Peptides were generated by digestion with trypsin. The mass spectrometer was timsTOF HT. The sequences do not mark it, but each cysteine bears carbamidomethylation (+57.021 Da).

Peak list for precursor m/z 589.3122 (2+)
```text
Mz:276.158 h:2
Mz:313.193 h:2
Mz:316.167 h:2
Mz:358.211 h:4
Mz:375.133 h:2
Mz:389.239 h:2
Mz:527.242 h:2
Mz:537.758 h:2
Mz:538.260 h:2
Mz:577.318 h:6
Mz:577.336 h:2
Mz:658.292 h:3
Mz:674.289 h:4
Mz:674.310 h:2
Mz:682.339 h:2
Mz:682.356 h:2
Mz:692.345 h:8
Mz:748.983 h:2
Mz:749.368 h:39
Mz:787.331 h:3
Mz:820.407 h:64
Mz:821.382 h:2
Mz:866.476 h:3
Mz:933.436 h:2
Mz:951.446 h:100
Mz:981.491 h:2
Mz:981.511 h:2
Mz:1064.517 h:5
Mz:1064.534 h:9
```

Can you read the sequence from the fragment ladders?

The precursor at m/z 589.3122, charge 2+, has a neutral mass of 1176.610 Da.

y ladder (C-terminus first), start = water + proton (19.018):
y2 276.158: +257.140 = a gap consistent with E + K, or R + T
y3 389.239: +113.081 = L/I
y5 577.318: +188.079 = a gap consistent with G + M, or S + T
y6 692.345: +115.027 = D
y7 749.368: +57.023 = G
y8 820.407: +71.039 = A
y9 951.446: +131.039 = M
y10 1064.534: +113.088 = L/I
Difference between MH+ and the last y ion: 113.08 = L/I

What the steps support is LLMAGD[188.079 Da]L[257.140 Da]; they leave the rest open. Each L may be isoleucine.

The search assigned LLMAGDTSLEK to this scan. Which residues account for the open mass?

TS accounts for the 188.079 gap (calc. 188.080).
EK accounts for the 257.140 gap (calc. 257.138).
Peptide mass: 1176.606 Da (calculated).

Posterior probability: 99%
Marked peaks: 276.158 [y2] | 389.239 [y3] | 577.318 [y5] | 692.345 [y6] | 749.368 [y7] | 820.407 [y8] | 951.446 [y9] | 1064.534 [y10] | 358.211 [b3] | 933.436 [y9-H2O] | 316.167 [internal LMA] | 375.133 [internal MAGD]